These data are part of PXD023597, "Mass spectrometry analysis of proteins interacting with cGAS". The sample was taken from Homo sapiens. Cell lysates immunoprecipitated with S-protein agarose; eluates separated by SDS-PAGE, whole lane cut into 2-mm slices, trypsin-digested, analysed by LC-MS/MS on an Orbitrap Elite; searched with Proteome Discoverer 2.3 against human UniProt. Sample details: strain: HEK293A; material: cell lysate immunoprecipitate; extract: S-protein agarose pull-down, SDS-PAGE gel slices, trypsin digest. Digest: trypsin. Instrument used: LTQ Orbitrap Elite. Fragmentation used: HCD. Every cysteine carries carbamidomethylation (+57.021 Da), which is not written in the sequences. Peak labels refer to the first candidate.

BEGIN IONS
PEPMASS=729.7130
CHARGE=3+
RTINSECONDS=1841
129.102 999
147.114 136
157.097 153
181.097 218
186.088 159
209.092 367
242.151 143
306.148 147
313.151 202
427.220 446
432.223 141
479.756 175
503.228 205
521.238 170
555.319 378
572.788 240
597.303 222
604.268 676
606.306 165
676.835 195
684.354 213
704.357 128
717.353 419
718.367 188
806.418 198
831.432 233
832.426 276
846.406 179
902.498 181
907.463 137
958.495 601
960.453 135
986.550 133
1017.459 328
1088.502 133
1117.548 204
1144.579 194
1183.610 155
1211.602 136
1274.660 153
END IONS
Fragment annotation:
604.268: y6
717.353: y7
1017.459: y10
846.406: y8
242.151: internal LAG
432.223: y4
960.453: y9
1088.502: y11
986.550: b9
Possible identities:
* AKESLKELSLAGNELGDEGAR 90%
PTMs: none; Calculated mass: 2186.1179 Da; Matched intensity: 23%; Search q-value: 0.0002; Protein: Ribonuclease inhibitor (RNH1, P13489); Protein positions: 282-302; Precursor neutral mass: 2186.117 Da; Order not fixed by the main ion series: A1-S9, G16-D17, E18-R21